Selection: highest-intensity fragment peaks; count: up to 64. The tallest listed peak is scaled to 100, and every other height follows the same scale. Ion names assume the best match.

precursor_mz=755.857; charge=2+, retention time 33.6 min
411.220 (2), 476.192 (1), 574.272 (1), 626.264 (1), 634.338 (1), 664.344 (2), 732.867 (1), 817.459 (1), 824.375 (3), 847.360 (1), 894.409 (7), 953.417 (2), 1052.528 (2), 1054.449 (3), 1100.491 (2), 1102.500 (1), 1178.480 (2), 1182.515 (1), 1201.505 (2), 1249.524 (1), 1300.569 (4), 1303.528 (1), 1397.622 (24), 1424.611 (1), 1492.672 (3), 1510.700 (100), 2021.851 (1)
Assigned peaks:
- y5, 664.34
- y6 +C[Carbamidomethyl], 824.38
- y7 +E, 953.42
- y8 +F, 1100.49
- y10 +AE, 1300.57
- y11 +P, 1397.62
- b4, 411.22
- b7 +FEC[Carbamidomethyl], 847.36
- prec, 1510.70
Potential peptides: {"LPAEFEC[Carbamidomethyl]PLC[Carbamidomethyl]FK": 0.99}
Monoisotopic mass: 1509.6996 Da | Observed mass: 1509.699 Da

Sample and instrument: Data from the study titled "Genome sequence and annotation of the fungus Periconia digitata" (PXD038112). Species sampled: Periconia digitata. Sample conditions: strain: Y3 (CNCM I-4278); material: mycelium. Proteins were cut into peptides with trypsin. Instrument for these spectra: timsTOF Pro.